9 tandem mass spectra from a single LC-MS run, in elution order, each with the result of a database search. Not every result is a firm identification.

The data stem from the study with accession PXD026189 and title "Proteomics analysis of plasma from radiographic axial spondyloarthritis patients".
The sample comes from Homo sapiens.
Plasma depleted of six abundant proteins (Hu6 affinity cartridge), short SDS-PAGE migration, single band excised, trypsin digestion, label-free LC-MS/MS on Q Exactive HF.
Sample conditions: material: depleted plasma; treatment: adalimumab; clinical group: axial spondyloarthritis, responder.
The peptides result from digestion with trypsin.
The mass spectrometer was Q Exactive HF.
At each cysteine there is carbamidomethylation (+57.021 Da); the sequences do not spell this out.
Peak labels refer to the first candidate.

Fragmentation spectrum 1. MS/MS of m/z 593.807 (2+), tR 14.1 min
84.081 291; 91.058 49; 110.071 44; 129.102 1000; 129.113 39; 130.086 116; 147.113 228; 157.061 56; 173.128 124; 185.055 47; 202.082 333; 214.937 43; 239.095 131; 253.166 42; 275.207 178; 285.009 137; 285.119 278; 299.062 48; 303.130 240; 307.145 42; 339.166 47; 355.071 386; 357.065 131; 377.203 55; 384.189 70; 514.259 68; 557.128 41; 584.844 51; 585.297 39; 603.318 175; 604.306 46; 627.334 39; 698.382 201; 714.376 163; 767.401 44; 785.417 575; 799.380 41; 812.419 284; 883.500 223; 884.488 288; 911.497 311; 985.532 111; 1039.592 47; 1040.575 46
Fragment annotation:
| m/z | ion |
|---|---|
| 129.10 | y1-H2O |
| 785.42 | y7 |
| 202.08 | b2 |
| 84.08 | immonium K-NH3 |
| 884.49 | y8 |
| 285.12 | b3-H2O |
| 303.13 | b3 |
| 147.11 | y1 |
| 714.38 | y6 |
| 130.09 | y1-NH3 |
| 985.53 | y9 |
| 384.19 | b4-H2O |
| 514.26 | y4 |
| 377.20 | y3 |
| 185.06 | b2-NH3 |
| 767.40 | y7-H2O |
| 110.07 | immonium H |
| 585.30 | precursor-NH3(2+) |
Interpretation: SNTVASLHTEK
Chance of being right: 99%

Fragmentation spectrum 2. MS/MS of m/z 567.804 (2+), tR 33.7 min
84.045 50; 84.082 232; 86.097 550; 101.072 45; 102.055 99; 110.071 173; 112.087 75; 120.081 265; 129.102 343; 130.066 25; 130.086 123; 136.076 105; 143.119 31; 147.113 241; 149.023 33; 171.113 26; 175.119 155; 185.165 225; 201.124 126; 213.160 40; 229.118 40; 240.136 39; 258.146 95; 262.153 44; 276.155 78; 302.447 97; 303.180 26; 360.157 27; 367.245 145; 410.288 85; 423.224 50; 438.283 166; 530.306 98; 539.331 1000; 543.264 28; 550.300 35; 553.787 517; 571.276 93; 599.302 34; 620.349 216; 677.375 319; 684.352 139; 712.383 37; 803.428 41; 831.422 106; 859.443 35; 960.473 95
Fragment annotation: none
Interpretation: not identified

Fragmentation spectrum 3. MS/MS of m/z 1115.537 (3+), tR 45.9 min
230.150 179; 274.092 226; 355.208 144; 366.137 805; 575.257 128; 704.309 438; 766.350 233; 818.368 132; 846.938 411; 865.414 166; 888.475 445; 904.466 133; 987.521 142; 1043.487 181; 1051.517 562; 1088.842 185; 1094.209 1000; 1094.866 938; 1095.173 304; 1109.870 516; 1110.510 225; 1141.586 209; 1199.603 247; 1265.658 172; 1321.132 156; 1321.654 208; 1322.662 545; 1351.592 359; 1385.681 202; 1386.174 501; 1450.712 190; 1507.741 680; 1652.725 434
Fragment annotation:
| m/z | ion |
|---|---|
| 1507.74 | y14 |
| 1051.52 | y9 |
| 1322.66 | y12 |
| 1109.87 | precursor-NH3(3+) |
| 1386.17 | y26(2+) isotope |
| 704.31 | b6 |
| 1652.73 | b15 |
| 846.94 | y16(2+) |
| 1351.59 | b12 |
| 1199.60 | y23(2+) |
| 766.35 | y6 |
| 1385.68 | y26(2+) |
| 1450.71 | y13 |
| 230.15 | int TK |
| 1265.66 | y11 |
| 865.41 | y7 |
| 1321.13 | y25(2+) |
| 355.21 | y3 |
| 987.52 | y9-CH4SO |
| 818.37 | b7 |
| 575.26 | b5 |
Interpretation: SEETKENEGFTVTAEGKGQGTLSVVTM[Oxidation]YHAK
Chance of being right: 90%

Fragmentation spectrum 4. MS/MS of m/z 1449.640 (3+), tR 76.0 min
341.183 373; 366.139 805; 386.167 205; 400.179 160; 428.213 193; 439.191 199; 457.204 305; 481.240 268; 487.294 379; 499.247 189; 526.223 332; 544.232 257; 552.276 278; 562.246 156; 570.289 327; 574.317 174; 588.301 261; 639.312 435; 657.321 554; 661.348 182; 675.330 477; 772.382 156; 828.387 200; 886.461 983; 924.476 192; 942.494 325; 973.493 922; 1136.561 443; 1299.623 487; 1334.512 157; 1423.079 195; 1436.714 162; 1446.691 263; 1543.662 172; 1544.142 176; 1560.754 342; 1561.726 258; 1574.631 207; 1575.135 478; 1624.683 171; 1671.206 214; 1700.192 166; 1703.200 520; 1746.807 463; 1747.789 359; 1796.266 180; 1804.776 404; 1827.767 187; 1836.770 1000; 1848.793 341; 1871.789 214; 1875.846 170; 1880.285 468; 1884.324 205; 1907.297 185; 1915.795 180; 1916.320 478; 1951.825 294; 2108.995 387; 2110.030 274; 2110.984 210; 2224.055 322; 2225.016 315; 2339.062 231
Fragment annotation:
| m/z | ion |
|---|---|
| 1836.77 | y32(2+) |
| 886.46 | y8 |
| 973.49 | y9 |
| 657.32 | b8-H2O |
| 1703.20 | y29(2+) |
| 1299.62 | y11 |
| 1575.14 | y26(2+) isotope |
| 675.33 | b8 |
| 1880.29 | y33(2+) |
| 1746.81 | y14 |
| 1136.56 | y10 |
| 2109.00 | y17 |
| 487.29 | y4 |
| 341.18 | b4-H2O |
| 1560.75 | y13 |
| 570.29 | b7-H2O |
| 942.49 | b11 |
| 2224.06 | y18 |
| 1446.69 | y12 |
| 588.30 | b7 |
| 2339.06 | y19 |
| 1871.79 | y33-NH3(2+) |
| 1671.21 | y29-CH4SO(2+) |
| 1574.63 | y26(2+) |
| 1423.08 | y23(2+) |
| 428.21 | b5-H2O |
| 924.48 | b11-H2O |
| 499.25 | b6-H2O |
| 1827.77 | y32-H2O(2+) |
| 1907.30 | y34-NH3(2+) |
| 661.35 | y6 |
| 1915.80 | y34(2+) |
| 574.32 | y5 |
| 1875.85 | b20-H2O |
| 400.18 | int SPQS |
| 772.38 | b9 |
Interpretation: GISTSAASPAVGTVGMDM[Oxidation]DEDDDFSKWNFYYSPQSSPDKK
Chance of being right: 70%
Runners-up: GISTSAASPAVGTVGM[Oxidation]DMDEDDDFSKWNFYYSPQSSPDKK - 30%
The peaks do not settle the modification site.

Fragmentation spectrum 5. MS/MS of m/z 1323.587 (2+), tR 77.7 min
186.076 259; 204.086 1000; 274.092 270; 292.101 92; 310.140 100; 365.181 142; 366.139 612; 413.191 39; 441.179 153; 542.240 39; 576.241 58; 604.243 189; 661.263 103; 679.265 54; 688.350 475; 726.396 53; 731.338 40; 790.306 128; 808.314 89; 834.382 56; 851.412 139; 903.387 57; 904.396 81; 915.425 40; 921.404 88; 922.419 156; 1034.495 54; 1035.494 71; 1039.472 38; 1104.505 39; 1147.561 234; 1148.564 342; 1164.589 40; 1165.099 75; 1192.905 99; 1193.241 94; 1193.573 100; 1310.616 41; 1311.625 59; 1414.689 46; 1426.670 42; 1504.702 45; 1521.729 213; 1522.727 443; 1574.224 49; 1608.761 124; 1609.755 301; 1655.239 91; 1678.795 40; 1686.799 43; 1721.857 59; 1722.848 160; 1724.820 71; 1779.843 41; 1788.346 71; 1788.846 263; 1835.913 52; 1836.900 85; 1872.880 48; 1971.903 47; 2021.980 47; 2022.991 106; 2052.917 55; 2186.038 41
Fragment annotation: none
Interpretation: unidentified

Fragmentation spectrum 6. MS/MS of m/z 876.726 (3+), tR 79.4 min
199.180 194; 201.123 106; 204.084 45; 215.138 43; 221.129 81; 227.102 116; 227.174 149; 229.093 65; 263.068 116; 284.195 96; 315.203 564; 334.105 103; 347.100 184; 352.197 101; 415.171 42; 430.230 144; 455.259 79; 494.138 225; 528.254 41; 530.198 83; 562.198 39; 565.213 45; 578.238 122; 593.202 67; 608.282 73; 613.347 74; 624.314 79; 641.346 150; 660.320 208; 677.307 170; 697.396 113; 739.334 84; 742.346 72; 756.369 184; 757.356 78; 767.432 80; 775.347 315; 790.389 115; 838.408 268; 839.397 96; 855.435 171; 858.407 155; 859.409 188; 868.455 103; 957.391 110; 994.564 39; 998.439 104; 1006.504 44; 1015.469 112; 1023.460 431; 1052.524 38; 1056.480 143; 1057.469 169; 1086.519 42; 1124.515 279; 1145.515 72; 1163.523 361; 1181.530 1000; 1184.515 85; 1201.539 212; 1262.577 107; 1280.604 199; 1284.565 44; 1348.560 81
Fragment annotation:
| m/z | ion |
|---|---|
| 1181.53 | y11 |
| 315.20 | y3 |
| 1023.46 | y9 |
| 1163.52 | y11-H2O |
| 775.35 | y7 |
| 1124.52 | y10 |
| 838.41 | b7-NH3 |
| 494.14 | int CADM[Oxidation] |
| 1201.54 | b10 |
| 660.32 | y6 |
| 1280.60 | y12 |
| 199.18 | a2 |
| 347.10 | int CAD |
| 756.37 | b6 |
| 855.44 | b7 |
| 641.35 | b5 |
| 227.17 | b2 |
| 430.23 | y4 |
| 263.07 | int DM[Oxidation] |
| 1015.47 | b8 |
| 1262.58 | y12-H2O |
| 201.12 | y2-NH3 |
| 998.44 | b8-NH3 |
| 334.11 | int ADM[Oxidation] |
| 1184.52 | b10-NH3 |
| 739.33 | b6-NH3 |
| 530.20 | int NNWD |
| 1348.56 | b11 |
| 455.26 | b4 |
| 624.31 | b5-NH3 |
| 613.35 | a5 |
| 229.09 | int NN |
| 1284.57 | b11-CH4SO |
| 415.17 | int NNW |
| 1086.52 | b9 |
| 528.25 | int LNNW |
Interpretation: LLNNWDVCADM[Oxidation]VGTFTDTEDPAK
Chance of being right: 99%

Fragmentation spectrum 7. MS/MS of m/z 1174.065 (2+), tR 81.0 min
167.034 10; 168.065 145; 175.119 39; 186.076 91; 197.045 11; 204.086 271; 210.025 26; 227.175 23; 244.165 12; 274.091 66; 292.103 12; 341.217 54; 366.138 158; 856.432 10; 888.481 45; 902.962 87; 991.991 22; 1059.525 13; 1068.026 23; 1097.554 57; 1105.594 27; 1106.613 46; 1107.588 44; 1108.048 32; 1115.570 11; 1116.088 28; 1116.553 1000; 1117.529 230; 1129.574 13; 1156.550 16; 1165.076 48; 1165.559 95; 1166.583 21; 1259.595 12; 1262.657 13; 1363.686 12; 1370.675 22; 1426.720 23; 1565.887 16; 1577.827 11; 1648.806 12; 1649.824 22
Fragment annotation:
| m/z | ion |
|---|---|
| 1116.55 | y20(2+) |
| 1117.53 | y10-NH3 |
| 1165.56 | precursor-NH3(2+) |
| 902.96 | y16(2+) |
| 1165.08 | precursor-H2O(2+) |
| 175.12 | y1 |
| 1108.05 | y20-NH3(2+) |
| 1068.03 | y19(2+) |
| 1156.55 | b10 |
| 1059.53 | y19-NH3(2+) |
| 1363.69 | y13 |
| 1648.81 | y15 |
Interpretation: DPNTDRWVATGIVSWGIGCSR
Chance of being right: 90%

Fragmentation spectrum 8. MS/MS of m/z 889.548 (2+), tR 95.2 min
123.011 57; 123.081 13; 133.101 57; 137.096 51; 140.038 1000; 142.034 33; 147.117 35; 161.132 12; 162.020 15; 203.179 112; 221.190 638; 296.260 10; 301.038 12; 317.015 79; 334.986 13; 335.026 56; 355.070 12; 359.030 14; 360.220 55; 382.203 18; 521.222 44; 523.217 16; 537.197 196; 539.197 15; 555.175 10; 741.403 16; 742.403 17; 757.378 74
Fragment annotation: none
Interpretation: unassigned

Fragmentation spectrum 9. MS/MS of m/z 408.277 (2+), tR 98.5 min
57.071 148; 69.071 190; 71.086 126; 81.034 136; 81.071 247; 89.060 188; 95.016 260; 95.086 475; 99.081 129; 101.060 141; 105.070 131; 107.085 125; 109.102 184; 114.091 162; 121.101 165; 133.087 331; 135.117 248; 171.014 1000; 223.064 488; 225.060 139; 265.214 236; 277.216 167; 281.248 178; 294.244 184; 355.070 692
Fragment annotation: none
Interpretation: no confident match